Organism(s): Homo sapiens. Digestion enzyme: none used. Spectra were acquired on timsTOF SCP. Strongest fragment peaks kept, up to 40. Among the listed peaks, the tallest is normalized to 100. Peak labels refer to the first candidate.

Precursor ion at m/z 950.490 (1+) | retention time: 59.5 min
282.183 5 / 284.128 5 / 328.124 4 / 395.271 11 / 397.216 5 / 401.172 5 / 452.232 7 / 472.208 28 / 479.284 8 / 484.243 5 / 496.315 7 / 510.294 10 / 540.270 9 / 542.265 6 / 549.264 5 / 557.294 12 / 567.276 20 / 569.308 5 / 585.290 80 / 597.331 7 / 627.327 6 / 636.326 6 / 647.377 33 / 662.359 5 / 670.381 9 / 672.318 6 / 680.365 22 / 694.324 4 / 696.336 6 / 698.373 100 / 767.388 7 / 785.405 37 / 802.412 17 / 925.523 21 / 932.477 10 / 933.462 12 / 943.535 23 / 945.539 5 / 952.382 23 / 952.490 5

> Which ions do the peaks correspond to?
internal PAL 282.183
internal DPA 284.128
internal PALL 395.271
b4 401.172
b5 472.208
y4 479.284
a6 557.294
b6-H2O 567.276
b6 585.290
y6 647.377
a7 670.381
b7-H2O 680.365
b7 698.373
b8-H2O 767.388
b8 785.405
parent-H2O 932.477
parent-NH3 933.462

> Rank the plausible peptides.
TSDPALLSF
Chance of being right: 99%